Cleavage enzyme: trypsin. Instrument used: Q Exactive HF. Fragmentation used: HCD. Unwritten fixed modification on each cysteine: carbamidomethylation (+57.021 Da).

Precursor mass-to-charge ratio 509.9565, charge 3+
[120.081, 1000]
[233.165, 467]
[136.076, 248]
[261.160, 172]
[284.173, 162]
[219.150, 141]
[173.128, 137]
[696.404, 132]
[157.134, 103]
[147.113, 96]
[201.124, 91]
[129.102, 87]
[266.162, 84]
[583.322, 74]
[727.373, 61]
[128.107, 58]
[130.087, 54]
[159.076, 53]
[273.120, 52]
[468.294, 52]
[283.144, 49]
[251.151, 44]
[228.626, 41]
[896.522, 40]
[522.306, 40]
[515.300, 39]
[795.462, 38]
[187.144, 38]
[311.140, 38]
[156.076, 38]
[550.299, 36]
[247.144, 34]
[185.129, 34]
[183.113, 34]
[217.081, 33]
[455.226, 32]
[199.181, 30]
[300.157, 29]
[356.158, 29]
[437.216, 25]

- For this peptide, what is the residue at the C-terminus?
  Lysine (K).

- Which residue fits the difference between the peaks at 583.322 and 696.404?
  They sit 113.082 apart, and that matches leucine or isoleucine (L/I) (residue mass 113.084).

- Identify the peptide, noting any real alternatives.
  IFVTGNTVIDALHK
How sure: 0.99

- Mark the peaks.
  147.11 y1 +K; 284.17 y2 +H; 468.29 y4 +AL; 583.32 y5 +D; 696.40 y6 +I; 896.52 y8 +TV; 261.16 b2 +IF; 129.10 y1-H2O; 130.09 y1-NH3; 266.16 y2-H2O; 233.17 a2; 157.13 internal-AL-CO; 159.08 internal-TG; 173.13 internal-VT-CO; 183.11 internal-VT-H2O; 185.13 internal-AL; 201.12 internal-VT; 219.15 internal-FV-CO; 247.14 internal-FV; 251.15 internal-LH; 273.12 internal-TGN; 300.16 internal-IDA; 437.22 internal-DALH; 120.08 Imm-F

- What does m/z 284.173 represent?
  The annotation at m/z 284.173 is y2, which stands for the last 2 residues (HK), charge 1+.

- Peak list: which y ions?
  y1, y2, y4, y5, y6 and y8.

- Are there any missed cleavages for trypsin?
  Missed sites: 0.